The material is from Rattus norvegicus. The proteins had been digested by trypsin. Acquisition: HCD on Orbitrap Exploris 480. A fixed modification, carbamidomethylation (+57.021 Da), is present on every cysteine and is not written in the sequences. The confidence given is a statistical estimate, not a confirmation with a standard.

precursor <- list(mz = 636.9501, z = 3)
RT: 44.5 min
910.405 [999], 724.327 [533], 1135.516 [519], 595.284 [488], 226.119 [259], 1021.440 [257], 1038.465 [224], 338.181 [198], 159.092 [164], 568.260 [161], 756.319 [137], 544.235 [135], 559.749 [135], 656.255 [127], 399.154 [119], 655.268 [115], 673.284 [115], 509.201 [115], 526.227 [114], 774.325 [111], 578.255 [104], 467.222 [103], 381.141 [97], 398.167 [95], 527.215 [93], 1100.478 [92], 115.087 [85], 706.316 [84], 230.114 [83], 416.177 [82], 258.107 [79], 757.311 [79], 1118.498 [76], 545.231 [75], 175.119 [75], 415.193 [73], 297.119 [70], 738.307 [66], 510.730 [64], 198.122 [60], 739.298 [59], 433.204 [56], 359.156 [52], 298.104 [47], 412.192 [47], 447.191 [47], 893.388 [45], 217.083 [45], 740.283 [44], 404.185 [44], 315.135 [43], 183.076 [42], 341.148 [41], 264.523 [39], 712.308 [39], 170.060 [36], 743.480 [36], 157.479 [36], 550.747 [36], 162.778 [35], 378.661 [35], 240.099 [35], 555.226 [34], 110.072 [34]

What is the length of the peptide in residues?
The peptide is 15 residues long.

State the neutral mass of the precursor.
It is 1907.828 Da, since (m/z − 1.00728) × 3 gives that value.

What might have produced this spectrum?
1) QADTQETPQWEQEYR | very high

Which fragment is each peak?
immonium W	159.092
y1	175.119
b2-NH3	183.076
int(PQ-CO)	198.122
int(DT)	217.083
int(PQ)	226.119
int(TQ)	230.114
int(QE-H2O)	240.099
int(QE)	258.107
b3-H2O	297.119
b3-NH3	298.104
y2	338.181
int(TQE-H2O)	341.148
int(TQE)	359.156
b4-H2O	398.167
b4-NH3	399.154
b4	416.177
y6-NH3²⁺	447.191
y3	467.222
y7-H2O²⁺	510.730
b5-H2O	526.227
b5-NH3	527.215
b5	544.235
y8-NH3²⁺	559.749
y8²⁺	568.260
y4-NH3	578.255
y4	595.284
b6-H2O	655.268
b6-NH3	656.255
b6	673.284
y5-H2O	706.316
y5	724.327
b7-H2O	756.319
b7	774.325
y6-NH3	893.388
y6	910.405
y7-NH3	1021.440
y7	1038.465
y8-NH3	1118.498
y8	1135.516

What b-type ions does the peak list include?
b4, b5, b6 and b7.